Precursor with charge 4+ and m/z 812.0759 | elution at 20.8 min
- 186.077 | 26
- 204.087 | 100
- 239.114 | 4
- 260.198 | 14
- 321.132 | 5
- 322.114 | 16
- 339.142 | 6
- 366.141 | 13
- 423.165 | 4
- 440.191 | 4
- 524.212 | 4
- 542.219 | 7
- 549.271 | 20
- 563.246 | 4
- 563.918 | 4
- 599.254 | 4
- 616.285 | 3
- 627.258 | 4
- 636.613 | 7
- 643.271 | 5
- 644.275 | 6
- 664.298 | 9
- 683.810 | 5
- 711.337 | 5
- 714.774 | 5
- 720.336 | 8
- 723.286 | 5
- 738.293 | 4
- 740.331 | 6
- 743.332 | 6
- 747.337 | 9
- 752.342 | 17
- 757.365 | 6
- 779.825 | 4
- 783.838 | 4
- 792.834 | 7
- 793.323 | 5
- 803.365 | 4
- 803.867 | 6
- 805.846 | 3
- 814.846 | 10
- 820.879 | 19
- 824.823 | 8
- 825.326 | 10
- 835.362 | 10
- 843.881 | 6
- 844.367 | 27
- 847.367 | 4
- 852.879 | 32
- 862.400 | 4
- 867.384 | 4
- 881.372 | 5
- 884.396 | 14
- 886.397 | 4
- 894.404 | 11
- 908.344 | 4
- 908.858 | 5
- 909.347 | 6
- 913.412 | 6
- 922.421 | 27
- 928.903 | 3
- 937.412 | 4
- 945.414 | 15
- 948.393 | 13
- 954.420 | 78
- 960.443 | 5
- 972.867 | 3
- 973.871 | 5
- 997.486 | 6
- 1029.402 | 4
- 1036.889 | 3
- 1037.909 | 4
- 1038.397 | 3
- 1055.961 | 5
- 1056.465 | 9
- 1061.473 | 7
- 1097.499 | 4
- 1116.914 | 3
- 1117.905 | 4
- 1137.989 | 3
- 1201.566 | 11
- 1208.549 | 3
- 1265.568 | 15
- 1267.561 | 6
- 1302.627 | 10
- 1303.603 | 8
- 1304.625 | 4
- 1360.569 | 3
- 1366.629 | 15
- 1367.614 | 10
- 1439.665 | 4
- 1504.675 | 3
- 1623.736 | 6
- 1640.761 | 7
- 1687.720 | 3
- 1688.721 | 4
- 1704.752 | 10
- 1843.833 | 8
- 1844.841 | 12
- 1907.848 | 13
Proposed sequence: SN[Glycan:HexNAc2Hex7]HTGFLHM[Oxidation]DC[Carbamidomethyl]EIK
Match probability: 90%
Also possible: none in contention
Mods: an N-glycan of composition HexNAc2Hex7 on N2, oxidation on M9 and carbamidomethylation on C11
Elemental formula: C129H205N23O69S2
Mass error: +2.0 ppm
Matched intensity: 58%
Bond coverage: 10 of 13
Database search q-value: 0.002
Protein: Inactive rhomboid protein 2 (RHBDF2, Q6PJF5)
Residues: 583-596
Observed mass: 3244.274 Da
Order taken from the database: S1-N2, H8-M9, C11-E12
Marked peaks: {"186.077": "HexNAc-H2O", "204.087": "HexNAc", "239.114": "internal HT", "260.198": "y2", "321.132": "b3-H2O", "322.114": "b3-NH3", "339.142": "b3", "366.141": "HexHexNAc", "423.165": "b4-NH3", "440.191": "b4", "549.271": "y4", "616.285": "a6", "627.258": "b6-NH3", "636.613": "Y1^3", "644.275": "b6", "664.298": "y5", "683.810": "y11^2", "714.774": "b12-NH3^2", "723.286": "b12^2", "740.331": "b7-NH3", "743.332": "y12-H2O^2", "747.337": "y6-CH4SO", "752.342": "y12^2", "757.365": "b7", "779.825": "b13^2", "793.323": "y6-H2O", "852.879": "Y0^2", "884.396": "y7-CH4SO", "948.393": "y7", "954.420": "Y1^2", "997.486": "y8-CH4SO", "1055.961": "Y2^2", "1056.465": "Y2^2 M+1", "1061.473": "y8", "1201.566": "y10-CH4SO", "1208.549": "y9", "1265.568": "y10", "1366.629": "y11", "1704.752": "Y0", "1907.848": "Y1"}

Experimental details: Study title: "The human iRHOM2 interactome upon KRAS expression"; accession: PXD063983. The sample under study is from Homo sapiens. Conditions of this sample: material: cells (anti-HA immunoprecipitate); genotype: HA-iRhom2 wild type; treatment: GFP control; medium: DMEM high glucose with 10% FBS; extract: anti-HA pull-down, on-bead tryptic digest. enzyme=trypsin. Measured on Q Exactive (HCD).